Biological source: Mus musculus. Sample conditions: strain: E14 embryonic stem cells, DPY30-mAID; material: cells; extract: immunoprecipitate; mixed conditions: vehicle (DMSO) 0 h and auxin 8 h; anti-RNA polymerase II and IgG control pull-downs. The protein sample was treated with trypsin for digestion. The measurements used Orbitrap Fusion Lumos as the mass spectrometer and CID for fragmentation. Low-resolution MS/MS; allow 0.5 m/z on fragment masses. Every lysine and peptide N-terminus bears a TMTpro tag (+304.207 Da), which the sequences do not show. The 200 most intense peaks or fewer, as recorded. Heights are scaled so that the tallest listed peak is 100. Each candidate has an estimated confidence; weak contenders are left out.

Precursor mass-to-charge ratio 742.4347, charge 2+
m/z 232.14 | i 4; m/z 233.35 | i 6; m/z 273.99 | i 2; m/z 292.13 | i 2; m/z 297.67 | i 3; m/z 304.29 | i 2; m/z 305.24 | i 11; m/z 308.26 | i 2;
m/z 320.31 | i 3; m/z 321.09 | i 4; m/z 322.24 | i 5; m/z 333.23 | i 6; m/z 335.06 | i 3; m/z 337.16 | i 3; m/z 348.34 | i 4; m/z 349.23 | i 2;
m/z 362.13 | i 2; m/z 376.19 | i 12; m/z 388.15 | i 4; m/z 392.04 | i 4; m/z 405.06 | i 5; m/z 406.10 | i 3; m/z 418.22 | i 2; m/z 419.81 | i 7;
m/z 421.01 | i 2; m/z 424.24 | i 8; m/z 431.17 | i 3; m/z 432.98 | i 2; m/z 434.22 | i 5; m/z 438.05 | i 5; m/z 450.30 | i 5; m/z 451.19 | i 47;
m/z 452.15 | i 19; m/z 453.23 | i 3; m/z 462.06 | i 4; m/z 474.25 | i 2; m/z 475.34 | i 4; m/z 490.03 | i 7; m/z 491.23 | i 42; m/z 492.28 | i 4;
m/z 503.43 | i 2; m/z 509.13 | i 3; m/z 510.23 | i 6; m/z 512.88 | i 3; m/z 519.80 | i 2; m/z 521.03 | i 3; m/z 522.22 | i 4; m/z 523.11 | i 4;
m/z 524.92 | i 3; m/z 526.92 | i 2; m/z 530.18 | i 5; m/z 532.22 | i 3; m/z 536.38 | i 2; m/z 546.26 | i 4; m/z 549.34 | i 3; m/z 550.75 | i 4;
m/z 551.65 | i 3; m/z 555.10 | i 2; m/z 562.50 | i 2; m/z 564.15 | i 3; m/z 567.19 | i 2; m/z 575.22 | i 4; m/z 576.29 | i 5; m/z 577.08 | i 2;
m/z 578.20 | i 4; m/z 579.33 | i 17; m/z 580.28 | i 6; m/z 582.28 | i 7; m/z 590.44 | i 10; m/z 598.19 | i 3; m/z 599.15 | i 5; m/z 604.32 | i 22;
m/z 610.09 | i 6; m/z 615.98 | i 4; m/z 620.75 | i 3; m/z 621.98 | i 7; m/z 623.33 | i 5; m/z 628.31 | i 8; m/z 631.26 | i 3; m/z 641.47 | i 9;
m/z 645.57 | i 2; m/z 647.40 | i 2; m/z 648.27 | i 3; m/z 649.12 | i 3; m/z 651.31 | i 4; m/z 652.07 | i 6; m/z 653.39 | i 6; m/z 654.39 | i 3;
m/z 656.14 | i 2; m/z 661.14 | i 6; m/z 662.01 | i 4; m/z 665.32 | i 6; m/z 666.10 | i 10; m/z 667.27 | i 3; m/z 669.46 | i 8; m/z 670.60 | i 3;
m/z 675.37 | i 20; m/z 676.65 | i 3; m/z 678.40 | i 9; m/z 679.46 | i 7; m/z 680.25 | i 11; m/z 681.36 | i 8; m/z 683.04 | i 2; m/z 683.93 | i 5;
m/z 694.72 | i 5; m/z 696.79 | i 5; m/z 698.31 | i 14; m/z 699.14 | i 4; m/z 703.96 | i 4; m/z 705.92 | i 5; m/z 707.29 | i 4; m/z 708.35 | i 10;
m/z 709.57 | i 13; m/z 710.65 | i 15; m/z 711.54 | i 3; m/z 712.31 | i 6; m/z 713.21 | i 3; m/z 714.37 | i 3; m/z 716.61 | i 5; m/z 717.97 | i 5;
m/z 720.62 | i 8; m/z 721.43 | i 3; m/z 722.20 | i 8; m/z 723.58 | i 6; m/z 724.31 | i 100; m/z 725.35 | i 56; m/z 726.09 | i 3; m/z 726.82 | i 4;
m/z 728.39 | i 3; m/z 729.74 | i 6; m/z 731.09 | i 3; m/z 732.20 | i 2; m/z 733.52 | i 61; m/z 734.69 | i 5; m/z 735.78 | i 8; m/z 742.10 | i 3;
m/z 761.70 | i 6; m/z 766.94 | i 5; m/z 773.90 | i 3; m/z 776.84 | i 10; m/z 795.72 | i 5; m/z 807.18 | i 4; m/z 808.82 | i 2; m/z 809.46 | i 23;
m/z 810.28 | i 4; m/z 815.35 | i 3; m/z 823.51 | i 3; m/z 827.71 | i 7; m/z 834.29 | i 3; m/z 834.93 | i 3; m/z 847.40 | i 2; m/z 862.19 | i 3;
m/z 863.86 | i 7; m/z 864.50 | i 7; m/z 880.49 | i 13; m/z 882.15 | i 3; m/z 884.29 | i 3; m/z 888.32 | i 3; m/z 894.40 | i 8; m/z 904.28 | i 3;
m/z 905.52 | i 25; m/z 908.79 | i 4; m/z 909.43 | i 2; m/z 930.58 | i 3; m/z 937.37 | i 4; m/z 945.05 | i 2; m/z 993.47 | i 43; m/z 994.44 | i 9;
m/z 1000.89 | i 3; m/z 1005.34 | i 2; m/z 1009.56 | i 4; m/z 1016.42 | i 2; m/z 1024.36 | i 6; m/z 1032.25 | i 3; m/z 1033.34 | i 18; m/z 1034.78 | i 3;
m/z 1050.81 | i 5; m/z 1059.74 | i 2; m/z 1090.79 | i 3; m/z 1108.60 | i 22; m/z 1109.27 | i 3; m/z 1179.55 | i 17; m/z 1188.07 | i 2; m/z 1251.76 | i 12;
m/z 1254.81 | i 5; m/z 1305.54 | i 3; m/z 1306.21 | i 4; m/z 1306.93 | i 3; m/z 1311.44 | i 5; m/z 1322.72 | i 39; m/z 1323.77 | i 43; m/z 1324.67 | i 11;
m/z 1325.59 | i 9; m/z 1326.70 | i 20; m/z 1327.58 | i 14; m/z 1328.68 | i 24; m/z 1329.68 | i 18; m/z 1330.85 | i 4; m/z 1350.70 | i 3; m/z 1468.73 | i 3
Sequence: ADLATEQK - 0.99
Modified residues: only the fixed ones
Chemical formula: C52[13C]14H112N12[15N]4O21
Backbone bonds with an ion: 7 of 7
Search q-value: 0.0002
Protein match: Bystin (Bysl, O54825)
Residues: 390-397
Organism: Mus musculus
Precursor neutral mass: 1482.855 Da
Order not shown by the fragments: none
What each peak is:
376.19  b1
451.19  y1
452.15  y1 M+1
491.23  b2
492.28  b2 M+1
576.29  a3
579.33  y2
580.28  y2 M+1
604.32  b3
675.37  b4
708.35  y3
733.52  parent-H2O++
809.46  y4
810.28  y4 M+1
880.49  y5
905.52  b6
993.47  y6
994.44  y6 M+1
1108.60  y7